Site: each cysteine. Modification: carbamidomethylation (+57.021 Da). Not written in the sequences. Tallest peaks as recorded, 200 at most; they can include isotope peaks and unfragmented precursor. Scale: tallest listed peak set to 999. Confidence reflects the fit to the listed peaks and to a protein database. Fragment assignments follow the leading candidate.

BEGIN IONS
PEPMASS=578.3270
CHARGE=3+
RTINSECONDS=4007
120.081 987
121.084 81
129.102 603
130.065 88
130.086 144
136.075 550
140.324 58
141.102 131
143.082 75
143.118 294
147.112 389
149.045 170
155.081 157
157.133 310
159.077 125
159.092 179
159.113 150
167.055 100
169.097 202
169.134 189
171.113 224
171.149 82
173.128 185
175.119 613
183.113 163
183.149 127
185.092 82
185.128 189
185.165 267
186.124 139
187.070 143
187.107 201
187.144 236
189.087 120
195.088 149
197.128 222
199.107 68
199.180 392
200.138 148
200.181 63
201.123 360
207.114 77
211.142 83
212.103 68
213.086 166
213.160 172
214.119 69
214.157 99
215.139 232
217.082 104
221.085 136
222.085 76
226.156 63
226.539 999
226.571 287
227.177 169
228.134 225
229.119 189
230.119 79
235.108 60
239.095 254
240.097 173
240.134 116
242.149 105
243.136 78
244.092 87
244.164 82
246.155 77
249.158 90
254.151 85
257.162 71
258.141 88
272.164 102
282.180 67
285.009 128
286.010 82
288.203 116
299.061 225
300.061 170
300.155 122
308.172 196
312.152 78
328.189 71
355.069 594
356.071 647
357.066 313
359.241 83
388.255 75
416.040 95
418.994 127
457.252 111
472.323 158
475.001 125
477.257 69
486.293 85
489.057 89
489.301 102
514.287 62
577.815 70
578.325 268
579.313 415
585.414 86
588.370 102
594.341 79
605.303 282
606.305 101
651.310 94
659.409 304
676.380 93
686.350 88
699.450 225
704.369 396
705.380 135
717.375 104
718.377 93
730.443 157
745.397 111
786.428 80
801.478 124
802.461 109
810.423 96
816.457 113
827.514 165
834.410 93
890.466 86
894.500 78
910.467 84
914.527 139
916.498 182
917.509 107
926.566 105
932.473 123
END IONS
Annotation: y1 +K = 147.112; y3 +IQ = 388.255; y4 +T = 489.301; y5 +V = 588.370; y6 +A = 659.409; y7 +A = 730.443; y8 +A = 801.478; y9 +D = 916.498; b2 +GH = 195.088; b3 +L = 308.172; b6 +PAE = 605.303; b7 +V = 704.369; b9 +LD = 932.473; y1-H2O = 129.102; y1-NH3 = 130.086; y2-H2O = 257.162; y2-NH3 = 258.141; b7-H2O = 686.350; a7 = 676.380; prec^3 = 578.325; b6 isotope = 606.305; y9 isotope = 917.509
Assignment: GHLPAEVLDAAAVTIQK
Est. probability: 0.90
Mods: none; Elemental formula: C77H129N21O24; Precursor error: +4.2 ppm; Backbone bonds with an ion: 12 of 16; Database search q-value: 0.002; Observed mass: 1731.959 Da; Stretches of unproven order: G1-H2, P4-E6, I15-Q16

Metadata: Experimental condition: material: tomb wall material. The proteins were cleaved with trypsin. Spectrometer: Orbitrap Exploris 480.